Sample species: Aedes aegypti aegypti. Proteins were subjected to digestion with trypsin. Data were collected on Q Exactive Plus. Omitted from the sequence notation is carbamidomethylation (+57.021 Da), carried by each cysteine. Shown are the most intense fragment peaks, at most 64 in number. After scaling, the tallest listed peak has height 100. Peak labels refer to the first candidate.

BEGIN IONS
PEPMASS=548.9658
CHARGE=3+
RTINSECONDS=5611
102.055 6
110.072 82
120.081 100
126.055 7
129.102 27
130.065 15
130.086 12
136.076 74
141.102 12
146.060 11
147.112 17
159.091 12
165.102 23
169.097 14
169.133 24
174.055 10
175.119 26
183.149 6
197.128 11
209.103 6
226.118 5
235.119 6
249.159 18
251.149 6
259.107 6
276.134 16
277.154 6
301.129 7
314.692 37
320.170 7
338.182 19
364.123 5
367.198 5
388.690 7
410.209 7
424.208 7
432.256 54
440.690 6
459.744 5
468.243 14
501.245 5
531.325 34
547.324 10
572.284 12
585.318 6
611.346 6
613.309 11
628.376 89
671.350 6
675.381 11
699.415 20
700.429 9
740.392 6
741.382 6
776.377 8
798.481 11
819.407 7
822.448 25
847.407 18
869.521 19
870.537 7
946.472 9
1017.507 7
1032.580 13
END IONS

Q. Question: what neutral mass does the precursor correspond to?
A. The calculation (m/z − 1.00728) × 3 returns 1643.876 Da.

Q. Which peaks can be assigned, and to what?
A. 175.119 [y1+ +R], 432.256 [y4+ +GSL], 531.325 [y5+ +V], 628.376 [y6+ +P], 314.692 [y6++], 699.415 [y7+ +A], 798.481 [y8+ +V], 869.521 [y9+ +A], 1032.580 [y10+ +Y], 585.318 [y11++ +H], 276.134 [b2+ +FQ], 613.309 [b5+ +SIH], 776.377 [b6+ +Y], 388.690 [b6++], 847.407 [b7+ +A], 424.208 [b7++], 946.472 [b8+ +V], 1017.507 [b9+ +A], 611.346 [y6-NH3+], 259.107 [b2-NH3+], 141.102 [internal-AP-CO], 169.097 [internal-AP], 169.133 [internal-PV-CO], 197.128 [internal-PV], 251.149 [internal-IH], 301.129 [internal-HY], 320.170 [internal-SIH-H2O], 338.182 [internal-SIH], 501.245 [internal-SIHY], 110.072 [imm H], 120.081 [imm F], 136.076 [imm Y]

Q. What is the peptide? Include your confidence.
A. FQSIHYAVAPVGSLR, probability 99%

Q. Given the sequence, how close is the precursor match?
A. The theoretical value, m/z 548.9667, yields a relative error of -1.7 ppm.

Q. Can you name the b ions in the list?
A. b2, b5, b6, b7, b8 and b9.